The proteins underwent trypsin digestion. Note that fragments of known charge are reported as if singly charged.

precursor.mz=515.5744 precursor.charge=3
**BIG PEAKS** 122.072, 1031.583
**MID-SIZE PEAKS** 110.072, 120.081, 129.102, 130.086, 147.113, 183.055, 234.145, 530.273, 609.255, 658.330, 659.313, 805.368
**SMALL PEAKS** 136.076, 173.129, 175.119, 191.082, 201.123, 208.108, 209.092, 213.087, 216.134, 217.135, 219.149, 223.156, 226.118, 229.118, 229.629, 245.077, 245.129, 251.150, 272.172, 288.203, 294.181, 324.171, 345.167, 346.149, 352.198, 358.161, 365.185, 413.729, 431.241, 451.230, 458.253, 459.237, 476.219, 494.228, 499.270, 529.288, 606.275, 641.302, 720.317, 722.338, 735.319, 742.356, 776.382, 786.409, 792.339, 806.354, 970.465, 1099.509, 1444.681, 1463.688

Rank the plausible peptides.
1. QPHLAEM(+15.99)LDEMSK - very high

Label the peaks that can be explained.
129.102 is y1-H2O | 234.145 is y2 | 609.255 is y5 | 147.113 is y1 | 658.330 is b6-H2O | 110.072 is immonium H | 805.368 is b7-H2O | 659.313 is b6-NH3 | 530.273 is b5-NH3 | 130.086 is y1-NH3 | 722.338 is y6 | 345.167 is b3-H2O | 459.237 is b4-NH3 | 365.185 is y3 | 494.228 is y4 | 529.288 is b5-H2O | 476.219 is y4-H2O | 346.149 is b3-NH3 | 208.108 is b2-H2O | 806.354 is b7-NH3 | 216.134 is y2-H2O | 458.253 is b4-H2O | 229.629 is b4-H2O++ | 358.161 is LDE internal | 451.230 is HLAE internal | 226.118 is b2 | 209.092 is b2-NH3

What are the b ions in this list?
b2.

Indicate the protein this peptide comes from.
Signal transducer and activator of transcription (LOC126910632, A0A9R0E0D9, Spodoptera frugiperda), residues 300 to 312 (other genes whose proteins hold it: 4).

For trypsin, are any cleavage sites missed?
No.